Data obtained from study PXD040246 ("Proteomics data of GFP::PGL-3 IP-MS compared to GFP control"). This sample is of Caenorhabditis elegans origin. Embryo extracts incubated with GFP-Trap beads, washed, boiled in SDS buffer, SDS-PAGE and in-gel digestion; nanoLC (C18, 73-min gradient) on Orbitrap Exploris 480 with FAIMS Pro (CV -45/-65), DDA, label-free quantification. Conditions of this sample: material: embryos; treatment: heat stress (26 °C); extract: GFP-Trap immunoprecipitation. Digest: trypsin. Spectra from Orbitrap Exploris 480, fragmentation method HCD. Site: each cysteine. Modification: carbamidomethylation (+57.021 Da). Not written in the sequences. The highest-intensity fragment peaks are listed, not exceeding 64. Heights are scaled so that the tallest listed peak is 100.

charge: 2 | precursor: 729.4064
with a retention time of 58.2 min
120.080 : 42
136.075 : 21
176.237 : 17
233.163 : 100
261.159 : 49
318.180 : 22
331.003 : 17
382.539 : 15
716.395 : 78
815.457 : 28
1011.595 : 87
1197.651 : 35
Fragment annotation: imm(F) 120.080, a2 233.163, b2 261.159, b3 318.180, y6 716.395, y7 815.457, y9 1011.595, y11 1197.651
ID: FIGEPVVPIDIMK (fairly confident, 90%)
Calculated mass: 1456.8000 Da | Mass error: -1.2 ppm | Explained intensity: 86% | Bonds covered: 5 of 12 | Order taken from the database: F1-I2, P5-V6, P8-K13